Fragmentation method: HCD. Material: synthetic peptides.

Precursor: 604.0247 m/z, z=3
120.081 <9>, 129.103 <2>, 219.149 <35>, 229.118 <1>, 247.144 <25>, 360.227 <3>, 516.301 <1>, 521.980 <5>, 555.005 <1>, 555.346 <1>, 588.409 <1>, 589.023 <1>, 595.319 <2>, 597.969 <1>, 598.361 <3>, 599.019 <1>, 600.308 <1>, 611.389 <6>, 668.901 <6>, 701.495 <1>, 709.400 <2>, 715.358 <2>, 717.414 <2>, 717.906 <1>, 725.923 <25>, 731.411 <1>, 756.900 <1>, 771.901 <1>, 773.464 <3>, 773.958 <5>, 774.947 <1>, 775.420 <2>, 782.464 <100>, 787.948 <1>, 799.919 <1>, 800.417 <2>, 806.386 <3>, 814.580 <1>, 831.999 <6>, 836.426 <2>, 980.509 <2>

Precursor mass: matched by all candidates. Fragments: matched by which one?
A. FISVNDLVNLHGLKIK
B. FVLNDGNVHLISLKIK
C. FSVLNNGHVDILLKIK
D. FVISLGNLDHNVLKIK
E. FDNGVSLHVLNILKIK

The peptide is FVLNDGNVHLISLKIK (B). Matches among the b and y ions: 1 for A, 10 for B, 1 for C, 6 for D and 1 for E.

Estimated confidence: very strong
Labelled peaks: 588.409 is y5 | 701.495 is y6 | 814.580 is y7 | 611.389 is y11(2+) | 668.901 is y12(2+) | 725.923 is y13(2+) | 782.464 is y14(2+) | 521.980 is y14(3+) | 831.999 is y15(2+) | 555.005 is y15(3+) | 247.144 is b2 | 360.227 is b3 | 129.103 is y1-H2O | 717.414 is y13-NH3(2+) | 773.464 is y14-H2O(2+) | 773.958 is y14-NH3(2+) | 219.149 is a2 | 120.081 is imm F